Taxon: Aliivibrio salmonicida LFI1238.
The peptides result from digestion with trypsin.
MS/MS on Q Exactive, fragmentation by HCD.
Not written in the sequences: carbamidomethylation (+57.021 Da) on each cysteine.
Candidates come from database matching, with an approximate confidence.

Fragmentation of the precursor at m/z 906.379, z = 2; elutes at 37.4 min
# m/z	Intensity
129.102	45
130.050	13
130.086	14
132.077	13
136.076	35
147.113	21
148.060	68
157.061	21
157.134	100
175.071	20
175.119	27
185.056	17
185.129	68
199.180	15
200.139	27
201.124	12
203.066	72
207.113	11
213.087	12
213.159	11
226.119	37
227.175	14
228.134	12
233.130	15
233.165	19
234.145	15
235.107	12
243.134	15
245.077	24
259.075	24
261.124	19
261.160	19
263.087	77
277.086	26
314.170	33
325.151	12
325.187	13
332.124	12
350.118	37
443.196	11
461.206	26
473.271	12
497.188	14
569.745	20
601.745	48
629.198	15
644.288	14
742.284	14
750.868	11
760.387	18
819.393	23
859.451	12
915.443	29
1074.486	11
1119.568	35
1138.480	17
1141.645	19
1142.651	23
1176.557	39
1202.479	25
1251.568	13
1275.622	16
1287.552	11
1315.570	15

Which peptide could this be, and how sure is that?
ALEM[Oxidation]IDM[Oxidation]HGGDLFSDE (confident, 99%)

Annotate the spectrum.
a2+ at 157.134, y2+ at 263.087, b2+ at 185.129, y1+ at 148.060, b11++ at 601.745, y3+ at 350.118, b3+ at 314.170, b4+ at 461.206, b11+ at 1202.479, y2-H2O+ at 245.077, b11-CH4SO+ at 1138.480, b12+ at 1315.570, y4+ at 497.188, b12-CH4SO+ at 1251.568, y1-H2O+ at 130.050, b4-H2O+ at 443.196, y12-CH4SO+ at 1287.552

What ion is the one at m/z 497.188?
The ion observed at m/z 497.188 is y4+. It represents the last 4 residues (FSDE), charge 1+.

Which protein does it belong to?
Cell shape-determining protein MreB (mreB, B6EM87), residues 332 to 347.

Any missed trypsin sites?
No, none.

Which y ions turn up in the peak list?
y1, y2, y3 and y4.